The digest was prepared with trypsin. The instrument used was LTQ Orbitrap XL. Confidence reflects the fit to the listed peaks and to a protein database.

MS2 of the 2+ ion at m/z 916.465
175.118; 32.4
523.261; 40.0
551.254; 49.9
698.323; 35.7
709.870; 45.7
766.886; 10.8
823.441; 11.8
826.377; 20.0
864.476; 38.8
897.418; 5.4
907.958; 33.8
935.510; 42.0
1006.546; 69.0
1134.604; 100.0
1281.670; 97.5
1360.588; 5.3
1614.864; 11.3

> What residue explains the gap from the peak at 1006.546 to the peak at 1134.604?
Delta = 128.058; match: glutamine (Q) (residue mass 128.059).

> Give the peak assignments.
y1 +R at 175.118, y8 at 864.476, y9 +A at 935.510, y10 +A at 1006.546, y11 +Q at 1134.604, y12 +F at 1281.670, y13^2 +H at 709.870, y14^2 +N at 766.886, b5 at 551.254, b6 +F at 698.323, b7 +Q at 826.377, b8 +A at 897.418, a5 at 523.261, p-NH3^2 at 907.958

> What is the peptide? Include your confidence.
#1 ADINHFQAAGGMAFLIR (very high, 99%)

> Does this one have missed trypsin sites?
None were missed.